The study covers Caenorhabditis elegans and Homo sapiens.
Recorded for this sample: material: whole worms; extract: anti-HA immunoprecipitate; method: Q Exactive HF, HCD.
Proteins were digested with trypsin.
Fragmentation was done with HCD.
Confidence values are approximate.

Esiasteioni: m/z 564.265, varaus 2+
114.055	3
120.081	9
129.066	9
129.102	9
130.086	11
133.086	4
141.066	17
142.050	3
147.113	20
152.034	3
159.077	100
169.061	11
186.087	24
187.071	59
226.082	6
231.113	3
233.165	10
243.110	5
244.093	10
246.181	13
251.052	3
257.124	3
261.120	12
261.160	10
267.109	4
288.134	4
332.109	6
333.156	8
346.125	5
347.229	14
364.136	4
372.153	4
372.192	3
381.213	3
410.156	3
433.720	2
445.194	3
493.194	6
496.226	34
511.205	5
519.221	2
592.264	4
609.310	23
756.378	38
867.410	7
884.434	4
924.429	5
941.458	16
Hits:
#1 DAGQFIC(mmts)TVK (near certain, 99%)
PTMs: methylthio (MMTS) blocking on C7
Calculated monoisotopic mass: 1126.5151 Da
Bond coverage: 8 of 9
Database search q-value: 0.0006
From protein: Disorganized muscle protein 1 (dim-1, Q18066)
Species: Caenorhabditis elegans
Order taken from the database: D1-A2
Fragment ions: 120.08 (imm(F)), 129.07 (int(AG)), 129.10 (y1-H2O), 130.09 (y1-NH3), 147.11 (y1), 159.08 (a2), 169.06 (b2-H2O), 186.09 (int(GQ)), 187.07 (b2), 226.08 (b3-H2O), 233.17 (int(FI-CO)), 244.09 (b3), 246.18 (y2), 251.05 (int(C(mmts)T)), 257.12 (int(AGQ)), 261.16 (int(FI)), 333.16 (int(GQF)), 346.13 (int(IC(mmts)T-H2O)), 347.23 (y3), 364.14 (int(IC(mmts)T)), 372.15 (b4), 410.16 (int(FIC(mmts))), 433.72 (y7-H2O++), 496.23 (y4), 511.21 (int(FIC(mmts)T)), 519.22 (b5), 609.31 (y5), 756.38 (y6), 867.41 (y7-NH3), 884.43 (y7), 924.43 (y8-NH3), 941.46 (y8)